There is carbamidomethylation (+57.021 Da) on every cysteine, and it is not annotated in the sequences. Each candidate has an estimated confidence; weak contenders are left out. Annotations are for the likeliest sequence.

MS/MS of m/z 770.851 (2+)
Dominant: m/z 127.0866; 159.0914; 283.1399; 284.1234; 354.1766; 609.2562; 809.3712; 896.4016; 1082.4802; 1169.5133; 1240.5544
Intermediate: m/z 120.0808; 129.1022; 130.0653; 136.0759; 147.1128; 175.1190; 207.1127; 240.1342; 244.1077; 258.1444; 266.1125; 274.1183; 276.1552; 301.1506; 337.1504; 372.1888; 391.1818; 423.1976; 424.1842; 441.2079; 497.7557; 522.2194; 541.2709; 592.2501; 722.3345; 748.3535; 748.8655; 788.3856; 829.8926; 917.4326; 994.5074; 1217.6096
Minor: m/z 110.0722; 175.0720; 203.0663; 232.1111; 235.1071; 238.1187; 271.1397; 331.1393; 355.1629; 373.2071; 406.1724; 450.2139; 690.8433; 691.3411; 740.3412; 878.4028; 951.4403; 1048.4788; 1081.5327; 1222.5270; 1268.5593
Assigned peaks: 896.4016 = y8 | 1240.5544 = y11 | 283.1399 = b2-H2O | 159.0914 = immonium W | 1169.5133 = y10 | 609.2562 = y5 | 1082.4802 = y9 | 809.3712 = y7 | 284.1234 = b2-NH3 | 354.1766 = b3-H2O | 129.1022 = y1-H2O | 258.1444 = y2-H2O | 276.1552 = y2 | 722.3345 = y6 | 274.1183 = internal-SW | 391.1818 = y3 | 372.1888 = b3 | 522.2194 = y4 | 441.2079 = b4-H2O | 301.1506 = b2 | 147.1128 = y1 | 355.1629 = b3-NH3 | 175.0720 = internal-SS
Candidate: [Carbamyl]-EKASWSSLSMDEK
Confidence in the match: 98%
Not ruled out: none found
PTMs: carbamylation on the N-terminus | Molecular formula: C64H101N17O25S | Calculated mass: 1539.6875 Da | Cleavages seen: 11 of 12 | Protein match: Cytochrome c oxidase subunit 4 isoform 1, mitochondrial (COX4I1, P13073) | Measured neutral mass: 1539.687 Da | Residues whose order the peaks leave open: E1-K2

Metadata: Source species: Homo sapiens. Proteolysis was carried out with trypsin. The technique used to fragment the peptides was HCD.